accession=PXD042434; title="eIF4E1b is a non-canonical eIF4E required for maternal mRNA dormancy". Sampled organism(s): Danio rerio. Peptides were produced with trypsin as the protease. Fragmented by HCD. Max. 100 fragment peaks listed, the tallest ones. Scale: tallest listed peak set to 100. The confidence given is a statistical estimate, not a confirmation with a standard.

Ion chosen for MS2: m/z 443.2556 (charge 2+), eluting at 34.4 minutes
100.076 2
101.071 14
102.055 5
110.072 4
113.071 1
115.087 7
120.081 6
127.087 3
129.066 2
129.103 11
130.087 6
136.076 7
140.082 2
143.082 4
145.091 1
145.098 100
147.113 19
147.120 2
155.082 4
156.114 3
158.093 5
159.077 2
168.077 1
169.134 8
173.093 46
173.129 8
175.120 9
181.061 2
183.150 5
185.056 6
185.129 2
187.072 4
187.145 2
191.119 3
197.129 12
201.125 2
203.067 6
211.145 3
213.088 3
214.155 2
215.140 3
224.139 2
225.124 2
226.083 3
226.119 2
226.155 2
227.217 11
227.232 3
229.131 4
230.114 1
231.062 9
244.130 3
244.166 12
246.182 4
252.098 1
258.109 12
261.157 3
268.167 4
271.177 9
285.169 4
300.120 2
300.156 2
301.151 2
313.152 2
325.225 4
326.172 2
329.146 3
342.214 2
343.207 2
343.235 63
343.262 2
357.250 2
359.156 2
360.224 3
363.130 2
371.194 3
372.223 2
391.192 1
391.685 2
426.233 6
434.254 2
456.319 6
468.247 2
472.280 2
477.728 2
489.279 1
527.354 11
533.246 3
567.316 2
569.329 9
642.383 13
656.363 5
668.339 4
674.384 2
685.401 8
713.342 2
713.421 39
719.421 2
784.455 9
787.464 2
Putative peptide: TAAN(+0.98)ALPVK (high, 99%)
Modified residues: deamidation on N4 | Chemical formula: C39H68N10O13 | Monoisotopic mass: 884.4967 Da | Precursor error: -0.1 ppm | Explained intensity: 62% | Bond coverage: 8 of 8 | Taxon: Danio rerio | Observed mass: 884.497 Da | Order not shown by the fragments: none
Explained peaks:
115.087  internal-AA-CO
129.103  y1-H2O
130.087  y1-NH3
143.082  internal-AA
145.098  a2
147.113  y1
155.082  b2-H2O
159.077  internal-AN(+0.98)-CO
169.134  internal-PV-CO
173.093  b2
183.150  internal-LP-CO
185.129  internal-AL
187.072  internal-AN(+0.98)
197.129  internal-PV
211.145  internal-LP
226.119  b3-H2O
244.130  b3
246.182  y2
258.109  internal-AAN(+0.98)
300.156  internal-N(+0.98)AL
325.225  y3-H2O
329.146  internal-AAN(+0.98)A
343.235  y3
359.156  b4
371.194  internal-AN(+0.98)AL
434.254  parent-H2O 2+
456.319  y4
527.354  y5
642.383  y6
713.421  y7
784.455  y8